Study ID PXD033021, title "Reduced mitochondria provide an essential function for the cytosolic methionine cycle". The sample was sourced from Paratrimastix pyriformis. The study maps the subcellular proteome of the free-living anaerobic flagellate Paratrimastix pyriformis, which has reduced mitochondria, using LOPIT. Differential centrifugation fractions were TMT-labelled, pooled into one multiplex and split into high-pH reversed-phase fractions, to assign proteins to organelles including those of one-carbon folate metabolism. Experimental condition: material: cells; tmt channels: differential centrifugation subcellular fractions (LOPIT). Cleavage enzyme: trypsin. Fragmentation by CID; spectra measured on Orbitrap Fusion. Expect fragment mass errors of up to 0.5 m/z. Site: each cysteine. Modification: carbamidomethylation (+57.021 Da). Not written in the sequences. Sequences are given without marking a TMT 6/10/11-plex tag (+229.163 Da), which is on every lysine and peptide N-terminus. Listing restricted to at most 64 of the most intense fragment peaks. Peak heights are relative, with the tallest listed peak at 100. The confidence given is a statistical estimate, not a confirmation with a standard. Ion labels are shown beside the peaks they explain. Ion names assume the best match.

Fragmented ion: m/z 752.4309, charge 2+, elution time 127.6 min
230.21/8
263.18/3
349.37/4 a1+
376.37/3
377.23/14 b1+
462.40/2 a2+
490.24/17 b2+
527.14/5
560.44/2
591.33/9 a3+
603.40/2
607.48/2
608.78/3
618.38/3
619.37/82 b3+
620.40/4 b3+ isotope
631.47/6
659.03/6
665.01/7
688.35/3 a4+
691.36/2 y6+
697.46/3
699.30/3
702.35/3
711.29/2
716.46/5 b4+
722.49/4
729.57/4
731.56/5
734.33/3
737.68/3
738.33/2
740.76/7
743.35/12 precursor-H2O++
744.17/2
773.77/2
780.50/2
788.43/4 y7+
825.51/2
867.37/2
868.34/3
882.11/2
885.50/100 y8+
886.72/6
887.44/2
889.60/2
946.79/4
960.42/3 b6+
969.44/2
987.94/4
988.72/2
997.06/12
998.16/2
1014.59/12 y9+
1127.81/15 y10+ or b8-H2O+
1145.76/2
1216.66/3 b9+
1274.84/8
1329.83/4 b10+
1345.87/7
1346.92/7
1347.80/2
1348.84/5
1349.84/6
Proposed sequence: FLEPPFGQALR
Certainty: near certain
Modifications: only the fixed ones
Calculated mass: 1502.8448 Da
Mass error: +1.6 ppm
Intensity explained: 63%
Protein: CBM20 domain-containing protein (PAPYR_6233, A0ABQ8UMY8)
Position in protein: 245-255
Precursor neutral mass: 1502.847 Da